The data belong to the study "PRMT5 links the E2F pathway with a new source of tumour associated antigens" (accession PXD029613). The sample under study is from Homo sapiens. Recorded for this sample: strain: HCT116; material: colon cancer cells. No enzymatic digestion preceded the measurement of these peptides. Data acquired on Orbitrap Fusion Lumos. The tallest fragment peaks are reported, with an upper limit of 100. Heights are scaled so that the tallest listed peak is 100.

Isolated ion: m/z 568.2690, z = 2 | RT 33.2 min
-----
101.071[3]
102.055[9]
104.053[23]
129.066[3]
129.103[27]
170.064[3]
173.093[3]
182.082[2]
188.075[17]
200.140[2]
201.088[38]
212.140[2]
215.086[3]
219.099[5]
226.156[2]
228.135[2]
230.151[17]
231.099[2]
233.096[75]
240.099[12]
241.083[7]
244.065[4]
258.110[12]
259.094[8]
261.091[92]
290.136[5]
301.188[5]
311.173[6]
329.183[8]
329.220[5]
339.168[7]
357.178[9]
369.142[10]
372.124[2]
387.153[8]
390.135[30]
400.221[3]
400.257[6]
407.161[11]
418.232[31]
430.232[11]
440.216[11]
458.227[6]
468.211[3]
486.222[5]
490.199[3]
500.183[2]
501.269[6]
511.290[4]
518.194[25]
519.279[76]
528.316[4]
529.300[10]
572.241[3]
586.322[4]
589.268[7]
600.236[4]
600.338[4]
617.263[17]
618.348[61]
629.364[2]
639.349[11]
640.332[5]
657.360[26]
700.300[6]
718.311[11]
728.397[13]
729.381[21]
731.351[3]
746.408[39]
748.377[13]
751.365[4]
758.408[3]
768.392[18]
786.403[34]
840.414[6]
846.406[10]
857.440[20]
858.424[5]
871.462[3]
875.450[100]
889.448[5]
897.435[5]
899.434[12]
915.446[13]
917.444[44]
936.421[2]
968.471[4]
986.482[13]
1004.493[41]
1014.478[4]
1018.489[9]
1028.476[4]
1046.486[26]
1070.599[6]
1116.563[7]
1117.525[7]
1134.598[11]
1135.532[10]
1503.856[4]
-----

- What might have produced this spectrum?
  MEEQVTKAEA
Confidence: confident
Other contenders: nothing close

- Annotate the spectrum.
  101.071 imm(Q)
102.055 imm(E)
104.053 imm(M)
200.140 KA internal
201.088 y(2)-H2O
212.140 TK-H2O internal
219.099 y(2)
228.135 QV internal
230.151 TK internal
231.099 EE-CO internal
233.096 a(2)
240.099 EQ-H2O internal
241.083 EE-H2O internal
258.110 EQ internal
259.094 EE internal
261.091 b(2)
290.136 y(3)
301.188 TKA internal
311.173 QVT-H2O internal
329.183 QVT internal
329.220 VTK internal
339.168 EQV-H2O internal
357.178 EQV internal
369.142 EEQ-H2O internal
372.124 b(3)-H2O
387.153 EEQ internal
390.135 b(3)
400.221 y(4)-H2O
400.257 VTKA internal
418.232 y(4)
430.232 TKAE internal
458.227 EQVT internal
486.222 EEQV internal
490.199 a(4)
500.183 b(4)-H2O
501.269 y(5)-H2O
518.194 b(4)
519.279 y(5)
589.268 a(5)
600.236 b(5)-NH3
600.338 y(6)-H2O
617.263 b(5)
618.348 y(6)
700.300 b(6)-H2O
718.311 b(6)
728.397 y(7)-H2O
729.381 y(7)-NH3
746.408 y(7)
846.406 b(7)
857.440 y(8)-H2O
858.424 y(8)-NH3
875.450 y(8)
889.448 a(8)
899.434 b(8)-H2O
917.444 b(8)
986.482 y(9)-H2O
1004.493 y(9)
1018.489 a(9)
1028.476 b(9)-H2O
1046.486 b(9)
1135.532 precursor